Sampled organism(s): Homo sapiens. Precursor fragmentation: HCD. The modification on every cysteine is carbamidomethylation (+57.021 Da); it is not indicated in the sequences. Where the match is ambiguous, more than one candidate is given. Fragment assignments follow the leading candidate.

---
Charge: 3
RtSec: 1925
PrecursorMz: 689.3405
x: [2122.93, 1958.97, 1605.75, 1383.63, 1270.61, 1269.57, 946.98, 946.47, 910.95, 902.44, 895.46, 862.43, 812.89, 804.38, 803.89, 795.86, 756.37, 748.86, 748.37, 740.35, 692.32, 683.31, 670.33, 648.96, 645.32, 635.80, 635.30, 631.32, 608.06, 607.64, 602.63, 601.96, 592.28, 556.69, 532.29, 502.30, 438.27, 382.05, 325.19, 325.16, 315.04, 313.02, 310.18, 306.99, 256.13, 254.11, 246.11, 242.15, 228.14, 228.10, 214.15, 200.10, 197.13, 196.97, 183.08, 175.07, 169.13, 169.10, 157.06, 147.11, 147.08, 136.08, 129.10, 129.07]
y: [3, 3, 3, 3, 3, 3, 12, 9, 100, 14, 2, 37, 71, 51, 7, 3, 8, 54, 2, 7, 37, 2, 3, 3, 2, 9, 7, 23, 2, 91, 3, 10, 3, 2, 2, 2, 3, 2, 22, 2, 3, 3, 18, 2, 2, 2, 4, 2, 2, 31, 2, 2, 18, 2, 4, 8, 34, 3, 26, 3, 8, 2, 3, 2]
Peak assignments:
| m/z | ion |
|---|---|
| 910.95 | y16(2+) |
| 607.64 | y16(3+) |
| 812.89 | y14(2+) |
| 748.86 | y13(2+) |
| 804.38 | y14-NH3(2+) |
| 692.32 | y12(2+) |
| 862.43 | y15(2+) |
| 169.13 | internal PV-CO |
| 228.10 | b3-H2O |
| 157.06 | b2-H2O |
| 631.32 | y17(3+) |
| 325.19 | internal PVQ |
| 310.18 | y2 |
| 197.13 | internal PV |
| 902.44 | y16-NH3(2+) |
| 946.98 | y17(2+) isotope |
| 635.80 | y11(2+) isotope |
| 946.47 | y17(2+) |
| 175.07 | b2 |
| 147.08 | a2 |
| 803.89 | y14-H2O(2+) |
| 635.30 | y11(2+) |
| 740.35 | y13-NH3(2+) |
| 246.11 | b3 |
| 438.27 | internal PVQL |
| 129.10 | y1-H2O |
| 147.11 | y1 |
| 169.10 | internal AP |
| 1383.63 | y12 |
| 136.08 | Y immonium |
| 748.37 | b15-H2O(2+) |
| 228.14 | internal VQ |
| 325.16 | b4-H2O |
| 683.31 | y12-H2O(2+) |
| 242.15 | internal QL |
| 214.15 | internal QL-CO |
| 256.13 | internal SAP |
Candidate: SSAPVQLNSGSQSNRNEYK (0.99)
Modified residues: none
Monoisotopic mass: 2064.9825 Da
Mass error: +8.3 ppm
Intensity explained: 90%
Protein: SH3 domain-containing YSC84-like protein 1 (SH3YL1, Q96HL8)
Protein positions: 249-267
Order not fixed by the main ion series: S9-E17